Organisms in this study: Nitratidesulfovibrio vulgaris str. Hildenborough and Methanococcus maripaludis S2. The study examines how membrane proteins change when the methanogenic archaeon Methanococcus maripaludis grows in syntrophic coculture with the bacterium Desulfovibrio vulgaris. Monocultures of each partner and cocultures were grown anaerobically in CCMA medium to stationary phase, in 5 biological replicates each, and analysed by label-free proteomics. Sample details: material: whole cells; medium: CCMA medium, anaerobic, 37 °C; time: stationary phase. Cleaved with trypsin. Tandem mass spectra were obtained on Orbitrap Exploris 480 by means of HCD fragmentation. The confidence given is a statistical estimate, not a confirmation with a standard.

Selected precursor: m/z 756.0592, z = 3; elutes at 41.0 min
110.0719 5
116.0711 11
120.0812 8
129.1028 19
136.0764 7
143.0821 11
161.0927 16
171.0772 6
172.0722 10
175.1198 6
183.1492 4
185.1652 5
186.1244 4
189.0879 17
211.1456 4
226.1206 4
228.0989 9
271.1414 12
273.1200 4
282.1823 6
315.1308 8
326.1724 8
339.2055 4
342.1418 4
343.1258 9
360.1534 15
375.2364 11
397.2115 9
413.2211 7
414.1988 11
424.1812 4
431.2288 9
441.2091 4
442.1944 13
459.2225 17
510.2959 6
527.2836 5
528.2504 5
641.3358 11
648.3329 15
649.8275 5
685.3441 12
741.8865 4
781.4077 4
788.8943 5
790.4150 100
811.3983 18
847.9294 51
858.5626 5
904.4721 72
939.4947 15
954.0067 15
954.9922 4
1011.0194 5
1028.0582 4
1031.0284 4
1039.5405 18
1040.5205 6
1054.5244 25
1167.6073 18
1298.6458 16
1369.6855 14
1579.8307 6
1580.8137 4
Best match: STGNVIDPLAMIDKYGTDSLR - firm
Molecular formula: C97H160N26O34S
Monoisotopic mass: 2265.1311 Da
Error: +10.9 ppm
Explained intensity: 82%
Cleavages seen: 16 of 20
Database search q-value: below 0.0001
Protein match: Valine--tRNA ligase (valS, Q72E47)
Location: 529-549
Organism: Nitratidesulfovibrio vulgaris
Order not shown by the fragments: S1-T2, G16-D18, S19-L20
Fragment annotation:
110.0719 5 unassigned
116.0711 11 unassigned
120.0812 8 unassigned
129.1028 19 unassigned
136.0764 7 Y immonium
143.0821 11 unassigned
161.0927 16 a2
171.0772 6 b2-18
172.0722 10 internal GN
175.1198 6 y1
183.1492 4 internal PL-28
185.1652 5 unassigned
186.1244 4 unassigned
189.0879 17 b2
211.1456 4 internal PL
226.1206 4 unassigned
228.0989 9 b3-18
271.1414 12 internal GNV
273.1200 4 internal TGN
282.1823 6 internal PLA
315.1308 8 unassigned
326.1724 8 internal IDP
339.2055 4 unassigned
342.1418 4 b4-18
343.1258 9 b4-17
360.1534 15 b4
375.2364 11 y3
397.2115 9 internal DPLA
413.2211 7 internal PLAM
414.1988 11 unassigned
424.1812 4 unassigned
431.2288 9 a5
441.2091 4 b5-18
442.1944 13 b5-17
459.2225 17 b5
510.2959 6 unassigned
527.2836 5 unassigned
528.2504 5 unassigned
641.3358 11 internal PLAMID
648.3329 15 y6
649.8275 5 y11^2+
685.3441 12 y12^2+
741.8865 4 y13^2+
781.4077 4 y14-18^2+
788.8943 5 unassigned
790.4150 100 y14^2+
811.3983 18 y7
847.9294 51 y15^2+
858.5626 5 unassigned
904.4721 72 y16^2+
939.4947 15 y8
954.0067 15 y17^2+
954.9922 4 unassigned
1011.0194 5 y18^2+
1028.0582 4 unassigned
1031.0284 4 y19-17^2+
1039.5405 18 y19^2+
1040.5205 6 unassigned
1054.5244 25 y9
1167.6073 18 y10
1298.6458 16 y11
1369.6855 14 y12
1579.8307 6 y14
1580.8137 4 unassigned